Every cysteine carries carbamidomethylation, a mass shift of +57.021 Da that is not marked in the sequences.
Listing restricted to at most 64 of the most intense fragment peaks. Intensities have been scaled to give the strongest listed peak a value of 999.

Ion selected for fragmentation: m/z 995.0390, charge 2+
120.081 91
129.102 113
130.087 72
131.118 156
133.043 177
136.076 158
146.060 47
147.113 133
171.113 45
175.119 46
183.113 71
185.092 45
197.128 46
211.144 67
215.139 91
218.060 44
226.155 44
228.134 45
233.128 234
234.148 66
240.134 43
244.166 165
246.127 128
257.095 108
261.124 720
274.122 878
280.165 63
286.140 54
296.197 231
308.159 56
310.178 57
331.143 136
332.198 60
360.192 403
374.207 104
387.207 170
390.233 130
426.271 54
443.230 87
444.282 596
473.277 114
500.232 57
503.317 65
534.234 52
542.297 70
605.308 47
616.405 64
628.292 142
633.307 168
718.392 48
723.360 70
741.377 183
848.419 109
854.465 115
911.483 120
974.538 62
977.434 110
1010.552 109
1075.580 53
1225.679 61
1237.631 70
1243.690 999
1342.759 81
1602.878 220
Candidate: ICLPYVPATTEQLLGVSK
Estimated confidence: very high, 99%
Lower-ranked matches: none in contention
PTMs: only the fixed ones
Formula: C90H149N21O27S
Calculated mass: 1988.0652 Da
Precursor error: -0.9 ppm
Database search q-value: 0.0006
Source protein: ATP synthase subunit C lysine N-methyltransferase (LOC118275220, A0A2H1W1W4)
Protein positions: 50-67
Neutral mass: 1988.063 Da
Order taken from the database: I1-C2, P4-Y5, P7-T9, T10-Q12, G15-V16
Matched peaks: {"129.102": "y1-H2O", "130.087": "y1-NH3", "133.043": "imm C(cam)", "136.076": "imm Y", "147.113": "y1", "234.148": "y2", "246.127": "a2", "274.122": "b2", "360.192": "PYV internal", "374.207": "LPY internal", "387.207": "b3", "390.233": "y4", "473.277": "LPYV internal", "500.232": "PATTE internal", "503.317": "y5", "534.234": "CLPY internal", "616.405": "y6", "628.292": "PATTEQ internal", "974.538": "y9", "1225.679": "y12-H2O", "1243.690": "y12", "1342.759": "y13", "1602.878": "y15"}

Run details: Species in the dataset: Spodoptera frugiperda and Trichoplusia ni. Protein digestion was performed with trypsin. Fragment m/z values are singly charged equivalents where a charge could be assigned, and as recorded otherwise.